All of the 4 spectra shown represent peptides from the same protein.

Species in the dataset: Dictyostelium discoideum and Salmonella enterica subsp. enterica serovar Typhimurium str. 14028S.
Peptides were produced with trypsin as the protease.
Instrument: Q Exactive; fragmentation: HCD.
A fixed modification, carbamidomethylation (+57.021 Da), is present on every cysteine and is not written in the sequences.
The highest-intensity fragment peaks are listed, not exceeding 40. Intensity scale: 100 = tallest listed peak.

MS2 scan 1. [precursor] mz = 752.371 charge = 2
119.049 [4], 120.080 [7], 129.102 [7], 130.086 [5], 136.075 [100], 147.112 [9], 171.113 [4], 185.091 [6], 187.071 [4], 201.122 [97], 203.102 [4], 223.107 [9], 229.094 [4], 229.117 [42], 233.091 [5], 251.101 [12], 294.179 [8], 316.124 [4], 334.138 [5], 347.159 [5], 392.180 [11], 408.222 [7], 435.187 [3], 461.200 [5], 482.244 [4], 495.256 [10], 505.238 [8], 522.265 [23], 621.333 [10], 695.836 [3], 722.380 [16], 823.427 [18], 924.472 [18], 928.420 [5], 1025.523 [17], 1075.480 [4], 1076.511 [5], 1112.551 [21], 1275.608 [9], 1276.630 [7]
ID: DIYSTTTTVNNFK [secure, 99%]
Interpreted peaks: 147.11 y1, 294.18 y2, 408.22 y3, 522.27 y4, 621.33 y5, 722.38 y6, 823.43 y7, 924.47 y8, 1025.52 y9, 1112.55 y10, 1275.61 y11, 229.12 b2, 392.18 b3, 129.10 y1-18, 130.09 y1-17, 505.24 y4-17, 461.20 b4-18, 201.12 a2, 185.09 int(TT-18), 203.10 int(TT), 223.11 int(YS-28), 229.09 int(NN), 233.09 int(YS-18), 251.10 int(YS), 120.08 Imm-F, 136.08 Imm-Y

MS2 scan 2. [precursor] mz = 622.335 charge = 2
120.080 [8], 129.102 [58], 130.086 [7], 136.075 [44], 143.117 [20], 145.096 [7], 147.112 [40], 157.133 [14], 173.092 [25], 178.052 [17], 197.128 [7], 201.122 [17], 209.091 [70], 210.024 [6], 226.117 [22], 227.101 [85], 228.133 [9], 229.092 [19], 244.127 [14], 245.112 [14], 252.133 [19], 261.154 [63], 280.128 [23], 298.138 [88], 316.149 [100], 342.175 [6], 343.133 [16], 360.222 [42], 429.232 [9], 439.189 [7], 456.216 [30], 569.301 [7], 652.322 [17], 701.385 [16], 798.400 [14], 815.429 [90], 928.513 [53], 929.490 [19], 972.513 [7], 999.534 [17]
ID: [Acetyl]-TTAINNNIVNK [secure, 99%]
Interpreted peaks: 147.11 y1, 261.15 y2, 360.22 y3, 701.39 y6, 815.43 y7, 928.51 y8, 245.11 b2, 316.15 b3, 429.23 b4, 129.10 y1-18, 130.09 y1-17, 244.13 y2-17, 798.40 y7-17, 227.10 b2-18, 298.14 b3-18, 145.10 int(TA-28), 173.09 int(TA), 228.13 int(IN), 229.09 int(NN), 342.18 int(INN), 343.13 int(NNN), 456.22 int(INNN)

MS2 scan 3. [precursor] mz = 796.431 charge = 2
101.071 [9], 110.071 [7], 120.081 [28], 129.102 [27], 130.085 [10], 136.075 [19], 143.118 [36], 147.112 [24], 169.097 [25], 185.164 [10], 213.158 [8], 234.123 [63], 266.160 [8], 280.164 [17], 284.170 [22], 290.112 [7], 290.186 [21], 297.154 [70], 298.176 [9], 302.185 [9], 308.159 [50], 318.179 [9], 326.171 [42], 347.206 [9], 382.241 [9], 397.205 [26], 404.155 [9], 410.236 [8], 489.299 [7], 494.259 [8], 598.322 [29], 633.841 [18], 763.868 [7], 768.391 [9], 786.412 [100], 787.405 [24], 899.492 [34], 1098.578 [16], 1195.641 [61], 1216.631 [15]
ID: [Gln->pyro-Glu]-QTIAPAQLPEYIHK [secure, 99%]
Interpreted peaks: 147.11 y1, 284.17 y2, 786.41 y6, 899.49 y7, 1098.58 y9, 1195.64 y10, 598.32 y10^2, 633.84 y11^2, 326.17 b3, 397.21 b4, 494.26 b5, 129.10 y1-18, 130.09 y1-17, 266.16 y2-18, 768.39 y6-18, 308.16 b3-18, 298.18 a3, 169.10 int(AP), 297.15 int(PAQ), 410.24 int(PAQL), 101.07 Imm-Q, 110.07 Imm-H, 136.08 Imm-Y

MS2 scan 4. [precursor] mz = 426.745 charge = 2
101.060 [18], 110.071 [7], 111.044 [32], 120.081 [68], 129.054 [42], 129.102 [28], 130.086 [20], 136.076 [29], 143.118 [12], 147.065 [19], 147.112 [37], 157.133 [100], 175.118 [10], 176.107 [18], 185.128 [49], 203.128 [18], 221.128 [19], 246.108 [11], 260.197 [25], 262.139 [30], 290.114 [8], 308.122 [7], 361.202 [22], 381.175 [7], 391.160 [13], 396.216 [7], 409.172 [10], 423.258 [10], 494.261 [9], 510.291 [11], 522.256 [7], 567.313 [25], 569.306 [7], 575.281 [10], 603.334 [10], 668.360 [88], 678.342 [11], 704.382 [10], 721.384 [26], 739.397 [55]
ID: LATGSYLK [secure, 99%]
Interpreted peaks: 147.11 y1, 260.20 y2, 423.26 y3, 510.29 y4, 567.31 y5, 668.36 y6, 739.40 y7, 185.13 b2, 129.10 y1-18, 130.09 y1-17, 721.38 y7-18, 575.28 b6-18, 157.13 a2, 246.11 int(TGS), 290.11 int(GSY-18), 308.12 int(GSY), 409.17 int(TGSY), 136.08 Imm-Y

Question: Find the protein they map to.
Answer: Bifunctional purine synthesis protein purC/E (purC/E, Q54QE4, Dictyostelium discoideum).

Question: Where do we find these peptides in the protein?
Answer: TTAINNNIVNK (2-12), DIYSTTTTVNNFK (63-75), LATGSYLK (112-119), QTIAPAQLPEYIHK (845-858).

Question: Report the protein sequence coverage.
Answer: Residues covered: 46; residues in the protein: 997; coverage: 5%.